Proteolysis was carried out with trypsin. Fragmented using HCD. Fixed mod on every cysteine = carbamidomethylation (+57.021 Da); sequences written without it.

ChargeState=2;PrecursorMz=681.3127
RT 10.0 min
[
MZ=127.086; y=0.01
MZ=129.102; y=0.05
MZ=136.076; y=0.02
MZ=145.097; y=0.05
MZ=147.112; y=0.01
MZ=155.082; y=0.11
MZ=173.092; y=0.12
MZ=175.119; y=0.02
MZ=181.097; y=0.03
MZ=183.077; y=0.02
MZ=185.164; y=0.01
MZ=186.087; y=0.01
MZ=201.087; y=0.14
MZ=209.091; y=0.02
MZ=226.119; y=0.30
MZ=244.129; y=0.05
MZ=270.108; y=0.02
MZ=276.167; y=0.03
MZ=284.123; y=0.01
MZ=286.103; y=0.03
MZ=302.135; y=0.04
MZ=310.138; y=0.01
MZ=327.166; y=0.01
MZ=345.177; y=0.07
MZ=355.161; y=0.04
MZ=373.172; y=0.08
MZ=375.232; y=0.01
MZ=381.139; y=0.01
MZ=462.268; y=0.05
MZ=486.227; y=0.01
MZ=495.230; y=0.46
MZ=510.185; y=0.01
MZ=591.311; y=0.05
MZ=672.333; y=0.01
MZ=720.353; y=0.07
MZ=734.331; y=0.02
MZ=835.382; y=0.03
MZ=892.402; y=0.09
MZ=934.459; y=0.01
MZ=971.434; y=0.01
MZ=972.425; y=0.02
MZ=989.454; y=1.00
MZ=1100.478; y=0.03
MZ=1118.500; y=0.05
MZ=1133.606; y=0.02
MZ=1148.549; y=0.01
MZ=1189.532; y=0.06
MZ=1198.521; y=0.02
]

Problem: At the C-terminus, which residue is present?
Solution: Arginine (R).

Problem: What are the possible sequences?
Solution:
#1 ATAEPGDEESVTR | almost certain

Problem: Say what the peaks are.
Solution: 145.097 is a2, 155.082 is b2-H2O, 173.092 is b2, 175.119 is y1, 183.077 is int. AE-H2O, 201.087 is int. AE, 226.119 is b3-H2O, 244.129 is b3, 270.108 is int. PGD, 276.167 is y2, 284.123 is int. EPG, 302.135 is int. TAE, 345.177 is a4, 355.161 is b4-H2O, 373.172 is b4, 375.232 is y3, 462.268 is y4, 486.227 is y9-H2O^2, 495.230 is y9^2, 591.311 is y5, 720.353 is y6, 835.382 is y7, 892.402 is y8, 971.434 is y9-H2O, 972.425 is y9-NH3, 989.454 is y9, 1100.478 is y10-H2O, 1118.500 is y10, 1189.532 is y11

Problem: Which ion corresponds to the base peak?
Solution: The signal at m/z 989.454 is annotated y9: the last 9 residues (PGDEESVTR), charge 1+.